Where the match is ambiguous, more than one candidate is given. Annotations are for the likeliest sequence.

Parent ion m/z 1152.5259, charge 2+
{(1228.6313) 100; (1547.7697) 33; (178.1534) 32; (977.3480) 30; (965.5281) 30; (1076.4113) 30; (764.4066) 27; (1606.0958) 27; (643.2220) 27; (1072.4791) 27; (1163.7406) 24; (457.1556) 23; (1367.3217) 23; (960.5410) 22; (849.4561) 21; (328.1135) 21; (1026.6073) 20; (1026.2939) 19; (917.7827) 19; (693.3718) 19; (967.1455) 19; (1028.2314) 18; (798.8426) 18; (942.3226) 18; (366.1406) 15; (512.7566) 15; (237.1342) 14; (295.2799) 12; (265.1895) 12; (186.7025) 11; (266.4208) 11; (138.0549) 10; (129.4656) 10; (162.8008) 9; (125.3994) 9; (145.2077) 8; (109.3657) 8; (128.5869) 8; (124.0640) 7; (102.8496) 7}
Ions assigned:
- 328.1135: b3
- 457.1556: b4
- 643.2220: b6
- 693.3718: y6
- 764.4066: y7
- 977.3480: b9
- 1076.4113: b10
- 1228.6313: y11
- 1547.7697: y14
Potential peptides:
* DPDEGENGYVTYSIANLNHVP (good)
Mods: none | Calculated mass: 2303.0342 Da | Intensity explained: 38% | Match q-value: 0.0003 | Species: Bos taurus

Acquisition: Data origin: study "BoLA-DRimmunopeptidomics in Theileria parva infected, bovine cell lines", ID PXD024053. Sampled organism(s): Bos taurus. Was there a digestion step? No, the peptides were measured without protease treatment.